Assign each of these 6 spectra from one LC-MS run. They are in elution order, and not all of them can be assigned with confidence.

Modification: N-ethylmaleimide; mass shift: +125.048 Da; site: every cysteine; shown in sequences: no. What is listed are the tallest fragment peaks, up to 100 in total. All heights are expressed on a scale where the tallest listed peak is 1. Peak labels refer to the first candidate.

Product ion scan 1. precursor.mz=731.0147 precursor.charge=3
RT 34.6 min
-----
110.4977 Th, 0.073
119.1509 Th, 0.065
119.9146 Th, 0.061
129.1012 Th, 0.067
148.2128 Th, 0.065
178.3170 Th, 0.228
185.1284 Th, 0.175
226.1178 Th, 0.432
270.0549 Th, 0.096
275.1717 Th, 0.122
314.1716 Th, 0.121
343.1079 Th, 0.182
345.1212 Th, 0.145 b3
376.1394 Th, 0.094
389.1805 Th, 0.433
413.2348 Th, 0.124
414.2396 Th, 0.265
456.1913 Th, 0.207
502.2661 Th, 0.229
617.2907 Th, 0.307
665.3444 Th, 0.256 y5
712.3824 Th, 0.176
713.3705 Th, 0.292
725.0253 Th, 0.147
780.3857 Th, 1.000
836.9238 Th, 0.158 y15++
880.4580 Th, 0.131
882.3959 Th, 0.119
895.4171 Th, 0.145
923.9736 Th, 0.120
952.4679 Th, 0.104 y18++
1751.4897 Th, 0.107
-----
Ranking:
1. [Acetyl]-MNGSSLPPSRPSSADPHQQR 90%
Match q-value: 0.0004 | Neutral mass: 2190.022 Da | Residues whose order the peaks leave open: M1-N2, L6-D15, P16-R20

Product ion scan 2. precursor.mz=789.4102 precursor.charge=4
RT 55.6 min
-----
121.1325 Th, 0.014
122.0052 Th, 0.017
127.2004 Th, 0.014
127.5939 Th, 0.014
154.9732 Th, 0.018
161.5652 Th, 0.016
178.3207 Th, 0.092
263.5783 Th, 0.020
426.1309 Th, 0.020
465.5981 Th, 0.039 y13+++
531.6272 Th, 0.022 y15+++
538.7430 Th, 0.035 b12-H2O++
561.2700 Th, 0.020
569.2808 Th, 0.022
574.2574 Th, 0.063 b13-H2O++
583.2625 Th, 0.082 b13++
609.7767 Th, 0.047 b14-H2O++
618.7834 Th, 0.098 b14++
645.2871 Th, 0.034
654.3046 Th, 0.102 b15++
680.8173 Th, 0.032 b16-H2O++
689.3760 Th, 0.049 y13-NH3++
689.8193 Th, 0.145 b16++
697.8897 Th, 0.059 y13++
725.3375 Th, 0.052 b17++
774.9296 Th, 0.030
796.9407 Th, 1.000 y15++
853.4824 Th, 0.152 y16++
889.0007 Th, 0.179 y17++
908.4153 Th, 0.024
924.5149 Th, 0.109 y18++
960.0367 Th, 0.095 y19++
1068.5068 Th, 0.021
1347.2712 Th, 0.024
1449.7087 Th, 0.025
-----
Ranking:
1. AEGAPSHAQSASAAAAALPTPPLTRPSSPSLSR 60%
Neutral mass: 3153.612 Da

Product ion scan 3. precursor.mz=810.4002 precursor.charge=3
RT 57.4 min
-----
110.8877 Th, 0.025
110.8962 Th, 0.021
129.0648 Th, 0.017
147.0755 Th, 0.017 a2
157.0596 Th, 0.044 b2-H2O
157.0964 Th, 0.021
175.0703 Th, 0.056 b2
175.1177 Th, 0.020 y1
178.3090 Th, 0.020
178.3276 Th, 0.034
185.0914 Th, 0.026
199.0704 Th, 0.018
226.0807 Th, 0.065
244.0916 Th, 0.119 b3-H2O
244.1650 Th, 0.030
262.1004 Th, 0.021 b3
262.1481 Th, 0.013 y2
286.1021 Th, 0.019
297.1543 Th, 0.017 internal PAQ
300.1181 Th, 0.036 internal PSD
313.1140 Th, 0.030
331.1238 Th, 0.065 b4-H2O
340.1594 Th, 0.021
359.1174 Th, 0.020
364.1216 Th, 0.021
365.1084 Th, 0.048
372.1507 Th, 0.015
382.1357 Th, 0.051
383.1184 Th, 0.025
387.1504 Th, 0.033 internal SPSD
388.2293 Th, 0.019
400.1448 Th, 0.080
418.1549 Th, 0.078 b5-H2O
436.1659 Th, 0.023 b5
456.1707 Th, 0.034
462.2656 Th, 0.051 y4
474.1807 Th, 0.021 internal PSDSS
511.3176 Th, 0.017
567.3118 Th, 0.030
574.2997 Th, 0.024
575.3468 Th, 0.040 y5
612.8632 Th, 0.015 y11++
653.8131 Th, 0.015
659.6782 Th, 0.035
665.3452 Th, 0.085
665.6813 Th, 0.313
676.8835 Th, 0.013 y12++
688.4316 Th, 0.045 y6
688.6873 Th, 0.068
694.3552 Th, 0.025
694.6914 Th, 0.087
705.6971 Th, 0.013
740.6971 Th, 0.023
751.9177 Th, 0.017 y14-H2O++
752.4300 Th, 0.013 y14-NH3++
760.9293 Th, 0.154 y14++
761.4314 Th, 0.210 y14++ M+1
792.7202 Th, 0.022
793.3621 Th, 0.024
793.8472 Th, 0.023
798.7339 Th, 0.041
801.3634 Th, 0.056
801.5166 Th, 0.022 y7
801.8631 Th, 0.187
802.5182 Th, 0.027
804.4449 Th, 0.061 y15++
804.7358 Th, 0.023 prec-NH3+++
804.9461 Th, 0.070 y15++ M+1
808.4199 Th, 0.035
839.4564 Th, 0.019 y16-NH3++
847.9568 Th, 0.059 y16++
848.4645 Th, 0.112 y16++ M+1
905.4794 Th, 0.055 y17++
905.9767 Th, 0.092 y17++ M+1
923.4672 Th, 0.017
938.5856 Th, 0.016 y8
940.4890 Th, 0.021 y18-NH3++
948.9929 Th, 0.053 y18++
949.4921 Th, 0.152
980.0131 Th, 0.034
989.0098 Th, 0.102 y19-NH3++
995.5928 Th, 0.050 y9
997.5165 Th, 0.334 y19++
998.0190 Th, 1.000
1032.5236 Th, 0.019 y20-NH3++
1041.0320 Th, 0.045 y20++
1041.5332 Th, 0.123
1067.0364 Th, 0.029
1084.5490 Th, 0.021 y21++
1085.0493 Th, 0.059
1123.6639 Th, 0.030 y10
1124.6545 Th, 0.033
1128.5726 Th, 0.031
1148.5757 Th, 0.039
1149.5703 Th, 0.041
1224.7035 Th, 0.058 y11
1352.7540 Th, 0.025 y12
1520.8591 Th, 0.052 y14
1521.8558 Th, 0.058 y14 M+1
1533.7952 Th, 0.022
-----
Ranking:
1. SSSSSPSDSSPAQTQGHLLLSLSR 99%
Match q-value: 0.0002 | Neutral mass: 2428.179 Da | Residues whose order the peaks leave open: P11-A12, S21-L22

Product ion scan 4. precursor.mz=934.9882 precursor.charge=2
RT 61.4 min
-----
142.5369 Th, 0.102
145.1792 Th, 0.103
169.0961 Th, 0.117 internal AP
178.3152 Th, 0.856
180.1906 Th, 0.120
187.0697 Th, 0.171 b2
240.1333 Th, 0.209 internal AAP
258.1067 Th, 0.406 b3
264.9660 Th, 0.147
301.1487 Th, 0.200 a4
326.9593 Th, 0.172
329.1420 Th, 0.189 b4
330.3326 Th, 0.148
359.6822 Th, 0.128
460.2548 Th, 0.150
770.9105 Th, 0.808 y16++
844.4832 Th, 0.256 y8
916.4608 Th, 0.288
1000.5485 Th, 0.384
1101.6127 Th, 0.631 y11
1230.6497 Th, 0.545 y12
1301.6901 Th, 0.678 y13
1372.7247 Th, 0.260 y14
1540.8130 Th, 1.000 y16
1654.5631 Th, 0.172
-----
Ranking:
1. GEAAPAAAETGVEAGVTVLR 90%
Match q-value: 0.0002 | Neutral mass: 1867.962 Da | Residues whose order the peaks leave open: G1-E2, P5-A6, T10-V12, E13-R20

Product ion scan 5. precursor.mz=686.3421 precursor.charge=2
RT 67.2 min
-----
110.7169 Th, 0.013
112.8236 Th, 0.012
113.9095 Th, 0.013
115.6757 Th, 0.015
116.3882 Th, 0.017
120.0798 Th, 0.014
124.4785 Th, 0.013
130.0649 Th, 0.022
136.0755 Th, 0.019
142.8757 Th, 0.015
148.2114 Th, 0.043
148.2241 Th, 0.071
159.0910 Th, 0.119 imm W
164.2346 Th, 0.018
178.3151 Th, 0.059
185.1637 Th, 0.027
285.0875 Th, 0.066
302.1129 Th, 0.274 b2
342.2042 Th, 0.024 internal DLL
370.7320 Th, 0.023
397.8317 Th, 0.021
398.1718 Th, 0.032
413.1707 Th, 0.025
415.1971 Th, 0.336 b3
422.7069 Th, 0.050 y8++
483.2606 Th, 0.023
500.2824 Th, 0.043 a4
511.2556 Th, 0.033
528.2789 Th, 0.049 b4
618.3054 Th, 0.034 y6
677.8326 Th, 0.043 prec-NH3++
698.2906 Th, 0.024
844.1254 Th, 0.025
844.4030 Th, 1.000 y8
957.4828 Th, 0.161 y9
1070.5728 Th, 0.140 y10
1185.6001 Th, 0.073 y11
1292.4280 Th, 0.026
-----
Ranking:
1. WDLLPEGEEGVK 90%
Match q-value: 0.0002 | Protein: Proteophosphoglycan ppg4 (FGENESH: predicted gene_14.247, A0A0K3CUC3) | Location: 86-97 | Neutral mass: 1370.670 Da | Residues whose order the peaks leave open: P5-E6, G7-K12

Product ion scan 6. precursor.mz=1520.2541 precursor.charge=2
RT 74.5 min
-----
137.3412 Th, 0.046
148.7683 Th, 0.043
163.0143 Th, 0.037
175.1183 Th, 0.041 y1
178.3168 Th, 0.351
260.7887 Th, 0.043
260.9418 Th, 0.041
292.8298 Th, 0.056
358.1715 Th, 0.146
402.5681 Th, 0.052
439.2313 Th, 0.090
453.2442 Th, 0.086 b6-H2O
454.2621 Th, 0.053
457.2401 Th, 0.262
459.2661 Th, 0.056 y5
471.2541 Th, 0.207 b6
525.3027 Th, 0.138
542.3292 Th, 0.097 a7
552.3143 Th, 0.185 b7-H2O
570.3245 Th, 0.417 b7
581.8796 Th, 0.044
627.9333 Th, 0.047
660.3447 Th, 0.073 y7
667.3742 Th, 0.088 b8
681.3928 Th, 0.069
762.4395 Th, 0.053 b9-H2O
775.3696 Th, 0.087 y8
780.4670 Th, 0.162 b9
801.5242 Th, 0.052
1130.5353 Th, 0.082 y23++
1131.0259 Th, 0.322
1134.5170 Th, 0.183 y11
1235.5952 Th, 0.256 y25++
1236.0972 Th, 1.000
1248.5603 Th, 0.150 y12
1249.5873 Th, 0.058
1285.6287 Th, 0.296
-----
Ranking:
1. IGSAAAVPLPASPTSPTSSVNPFDDSNAAAAR 90%
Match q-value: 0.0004 | Neutral mass: 3038.494 Da | Residues whose order the peaks leave open: I1-A6, P10-V20, P22-D24, S26-N27

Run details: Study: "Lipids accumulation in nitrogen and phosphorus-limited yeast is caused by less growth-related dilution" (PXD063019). The study covers Yarrowia lipolytica and Rhodotorula toruloides. Recorded for this sample: strain: IFO0880; material: cells; method: label-free data-dependent acquisition, Orbitrap Fusion Lumos. Cleaved with trypsin. These are HCD spectra.